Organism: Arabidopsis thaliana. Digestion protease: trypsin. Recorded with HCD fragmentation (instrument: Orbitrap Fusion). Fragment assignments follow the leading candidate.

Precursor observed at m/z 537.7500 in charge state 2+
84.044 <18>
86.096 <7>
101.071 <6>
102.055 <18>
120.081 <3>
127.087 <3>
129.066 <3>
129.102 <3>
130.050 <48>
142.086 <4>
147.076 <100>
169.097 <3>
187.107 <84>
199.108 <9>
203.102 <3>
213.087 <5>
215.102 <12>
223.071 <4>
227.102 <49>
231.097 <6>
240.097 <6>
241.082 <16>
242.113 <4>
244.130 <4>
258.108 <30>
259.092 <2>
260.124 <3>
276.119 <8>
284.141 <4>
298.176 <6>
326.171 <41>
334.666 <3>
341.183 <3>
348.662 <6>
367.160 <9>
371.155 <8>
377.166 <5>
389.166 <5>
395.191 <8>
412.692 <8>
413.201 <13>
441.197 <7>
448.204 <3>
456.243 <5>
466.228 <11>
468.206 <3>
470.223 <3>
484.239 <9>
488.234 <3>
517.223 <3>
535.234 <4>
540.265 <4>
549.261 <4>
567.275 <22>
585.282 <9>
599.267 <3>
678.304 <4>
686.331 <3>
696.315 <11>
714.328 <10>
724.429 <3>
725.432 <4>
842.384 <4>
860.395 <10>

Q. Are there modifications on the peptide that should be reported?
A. No modifications to list.

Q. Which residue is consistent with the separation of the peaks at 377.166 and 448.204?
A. A difference of 71.038 is observed; it matches alanine (A), residue mass 71.037.

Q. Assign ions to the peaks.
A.
| m/z | ion |
|---|---|
| 84.044 | Imm-E-H2O |
| 101.071 | Imm-Q |
| 102.055 | Imm-E |
| 129.066 | y1-H2O |
| 130.050 | y1-NH3 |
| 147.076 | y1 |
| 187.107 | a2 |
| 199.108 | int PE-CO |
| 203.102 | int TE-CO |
| 213.087 | int TE-H2O |
| 215.102 | b2 |
| 227.102 | int PE |
| 231.097 | int TE |
| 242.113 | int SAT-H2O |
| 258.108 | y2-H2O |
| 259.092 | y2-NH3 |
| 260.124 | int SAT |
| 276.119 | y2 |
| 326.171 | int VPE |
| 377.166 | y3 |
| 389.166 | int SATE |
| 413.201 | a4 |
| 441.197 | b4 |
| 448.204 | y4 |
| 484.239 | int PEVSA |
| 517.223 | y5-H2O |
| 535.234 | y5 |
| 540.265 | b5 |
| 585.282 | int PEVSAT |
| 842.384 | y8-H2O |
| 860.395 | y8 |

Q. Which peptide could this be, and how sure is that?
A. DVPEVSATEQ (99%)

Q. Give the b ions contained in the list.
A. b2, b4 and b5.

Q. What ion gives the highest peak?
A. m/z 147.076 is y1: the last residue (Q), charge 1+.

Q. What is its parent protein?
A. DEAD-box ATP-dependent RNA helicase 35 (RH35, Q9LU46), residues 64 to 73.